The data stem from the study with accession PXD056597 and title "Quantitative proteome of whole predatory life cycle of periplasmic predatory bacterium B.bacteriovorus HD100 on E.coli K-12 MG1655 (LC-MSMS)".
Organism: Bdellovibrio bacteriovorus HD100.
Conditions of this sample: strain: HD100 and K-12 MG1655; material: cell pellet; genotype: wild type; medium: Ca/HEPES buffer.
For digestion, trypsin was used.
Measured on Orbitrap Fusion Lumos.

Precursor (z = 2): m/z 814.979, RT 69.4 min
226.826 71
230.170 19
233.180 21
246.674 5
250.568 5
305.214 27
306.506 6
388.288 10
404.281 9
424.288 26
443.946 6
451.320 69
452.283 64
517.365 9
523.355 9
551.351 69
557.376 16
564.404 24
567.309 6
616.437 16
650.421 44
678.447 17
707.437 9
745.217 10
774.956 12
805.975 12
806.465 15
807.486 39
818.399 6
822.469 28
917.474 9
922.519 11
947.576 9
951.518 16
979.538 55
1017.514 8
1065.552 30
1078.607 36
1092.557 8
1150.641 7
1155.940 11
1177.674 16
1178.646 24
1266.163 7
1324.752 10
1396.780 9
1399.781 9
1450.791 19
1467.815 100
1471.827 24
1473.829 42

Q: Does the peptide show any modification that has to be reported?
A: Yes. Modification entry: a TMTpro tag on the N-terminus and a TMTpro tag on K9.

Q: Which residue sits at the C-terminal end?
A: K = lysine.

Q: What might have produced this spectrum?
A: (+304.21)-FVVGDENLK(+304.21) 99%

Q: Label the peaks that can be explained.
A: y(1) (451.320); y(2) (564.404); y(3) (678.447); y(4) (807.486); y(5) (922.519); y(6) (979.538); y(7) (1078.607); y(8) (1177.674); b(1) (452.283); b(2) (551.351); b(3) (650.421); b(4) (707.437); b(5) (822.469); b(6) (951.518); b(7) (1065.552); b(8) (1178.646); a(1) (424.288); a(2) (523.355); a(8) (1150.641); p-H2O++ (805.975); p-NH3++ (806.465); cleaved tag (305.214)

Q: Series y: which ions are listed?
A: y1, y2, y3, y4, y5, y6, y7 and y8.

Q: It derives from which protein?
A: Probable chemoreceptor glutamine deamidase CheD (cheD, Q6MJE9), residues 105 to 113.

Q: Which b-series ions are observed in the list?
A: b1, b2, b3, b4, b5, b6, b7 and b8.

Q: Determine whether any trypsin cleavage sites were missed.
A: No, none.